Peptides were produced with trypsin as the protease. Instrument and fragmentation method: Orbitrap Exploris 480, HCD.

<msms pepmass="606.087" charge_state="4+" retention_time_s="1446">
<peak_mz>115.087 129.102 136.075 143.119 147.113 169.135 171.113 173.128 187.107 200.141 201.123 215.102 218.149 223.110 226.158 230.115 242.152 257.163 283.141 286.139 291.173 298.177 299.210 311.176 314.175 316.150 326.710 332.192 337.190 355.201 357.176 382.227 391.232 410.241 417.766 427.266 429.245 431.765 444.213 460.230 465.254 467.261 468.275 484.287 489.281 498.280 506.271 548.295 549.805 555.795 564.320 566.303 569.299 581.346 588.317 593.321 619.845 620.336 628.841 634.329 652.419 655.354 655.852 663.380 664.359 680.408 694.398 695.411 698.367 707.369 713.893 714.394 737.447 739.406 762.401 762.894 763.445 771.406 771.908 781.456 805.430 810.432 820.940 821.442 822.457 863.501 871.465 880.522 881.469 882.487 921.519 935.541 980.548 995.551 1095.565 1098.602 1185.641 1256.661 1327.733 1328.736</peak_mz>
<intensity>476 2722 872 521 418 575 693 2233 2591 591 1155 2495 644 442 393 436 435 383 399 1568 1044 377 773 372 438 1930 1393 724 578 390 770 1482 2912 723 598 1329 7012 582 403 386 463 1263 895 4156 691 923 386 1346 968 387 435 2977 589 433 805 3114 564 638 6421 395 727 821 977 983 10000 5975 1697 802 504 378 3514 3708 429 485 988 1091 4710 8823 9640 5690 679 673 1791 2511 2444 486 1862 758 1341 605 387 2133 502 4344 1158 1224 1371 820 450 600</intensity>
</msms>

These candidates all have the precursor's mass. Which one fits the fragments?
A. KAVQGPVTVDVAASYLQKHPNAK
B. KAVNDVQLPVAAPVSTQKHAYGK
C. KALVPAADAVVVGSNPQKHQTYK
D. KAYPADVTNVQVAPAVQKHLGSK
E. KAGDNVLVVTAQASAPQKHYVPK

KAVQGPVTVDVAASYLQKHPNAK, listed as A. Matched b and y ions per candidate: 30 for A, 4 for B, 2 for C, 3 for D and 3 for E.

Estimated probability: 0.99
Labelled peaks: 147.113: y1; 218.149: y2; 332.192: y3; 429.245: y4; 566.303: y5; 694.398: y6; 822.457: y7; 935.541: y8; 468.275: y8^2; 1098.602: y9; 549.805: y9^2; 1185.641: y10; 593.321: y10^2; 628.841: y11^2; 664.359: y12^2; 713.893: y13^2; 771.406: y14^2; 820.940: y15^2; 871.465: y16^2; 200.141: b2; 299.210: b3; 427.266: b4; 484.287: b5; 291.173: b6^2; 680.408: b7; 781.456: b8; 391.232: b8^2; 880.522: b9; 995.551: b10; 498.280: b10^2; 129.102: y1-H2O; 201.123: y2-NH3; 805.430: y7-NH3; 655.354: y12-H2O^2; 655.852: y12-NH3^2; 762.401: y14-H2O^2; 762.894: y14-NH3^2; 410.241: b4-NH3; 467.261: b5-NH3; 663.380: b7-NH3; 763.445: b8-H2O; 382.227: b8-H2O^2; 863.501: b9-NH3; 431.765: b9-H2O^2; 143.119: int. AV-CO; 171.113: int. AV; 187.107: int. VD-CO; 215.102: int. VD; 230.115: int. AAS; 242.152: int. LQ; 257.163: int. QK; 283.141: int. QGP; 286.139: int. DVA; 298.177: int. PVT; 316.150: int. TVD; 357.176: int. DVAA; 136.075: imm. Y; 714.394: y13^2 13C; 771.908: y14^2 13C; 821.442: y15^2 13C